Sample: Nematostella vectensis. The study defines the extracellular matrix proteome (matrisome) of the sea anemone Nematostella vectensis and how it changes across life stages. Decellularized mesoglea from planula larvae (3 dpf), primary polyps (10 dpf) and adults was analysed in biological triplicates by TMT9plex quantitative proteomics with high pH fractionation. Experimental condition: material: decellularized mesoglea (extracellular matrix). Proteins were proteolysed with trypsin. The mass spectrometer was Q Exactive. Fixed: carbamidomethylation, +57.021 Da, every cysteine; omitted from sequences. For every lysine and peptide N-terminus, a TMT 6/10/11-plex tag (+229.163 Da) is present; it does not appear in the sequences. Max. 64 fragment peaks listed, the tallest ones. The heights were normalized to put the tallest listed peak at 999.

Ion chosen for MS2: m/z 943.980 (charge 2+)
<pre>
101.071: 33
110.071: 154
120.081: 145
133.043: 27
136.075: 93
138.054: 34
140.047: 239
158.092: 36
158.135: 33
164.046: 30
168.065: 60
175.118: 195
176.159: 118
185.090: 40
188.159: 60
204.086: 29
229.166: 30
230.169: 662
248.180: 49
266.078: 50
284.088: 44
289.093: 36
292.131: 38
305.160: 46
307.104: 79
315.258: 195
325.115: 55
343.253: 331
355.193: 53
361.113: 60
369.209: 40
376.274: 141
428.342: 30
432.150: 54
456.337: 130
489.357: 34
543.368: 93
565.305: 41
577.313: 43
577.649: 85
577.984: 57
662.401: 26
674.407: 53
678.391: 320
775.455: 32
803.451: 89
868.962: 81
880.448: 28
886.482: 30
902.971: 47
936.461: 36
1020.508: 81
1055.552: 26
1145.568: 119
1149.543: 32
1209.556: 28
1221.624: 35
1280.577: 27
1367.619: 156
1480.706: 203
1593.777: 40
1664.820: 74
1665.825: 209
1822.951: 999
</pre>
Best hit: IISMEM[+15.9949]GSDIGSVFR
Estimated probability: 99%
Elemental formula: C78[13C]4H136N19[15N]O26S2 | Explained intensity: 47% | Cleavages seen: 9 of 14 | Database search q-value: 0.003 | Neutral mass: 1885.945 Da | Residues whose order the peaks leave open: M6-G7, S8-D9, G11-F14
Marked peaks:
175.118	y1
565.305	y5
678.391	y6
880.448	y8
343.253	b1
456.337	b2
543.368	b3
674.407	b4
803.451	b5
1209.556	b9
158.092	y1-NH3
305.160	y2-NH3
1020.508	y10-CH4SO
1149.543	y11-CH4SO
1367.619	y13-CH4SO
1480.706	y14-CH4SO
886.482	b6-CH4SO
1145.568	b9-CH4SO
315.258	a1
428.342	a2
775.455	a5
120.081	Imm-F
230.169	cleaved tag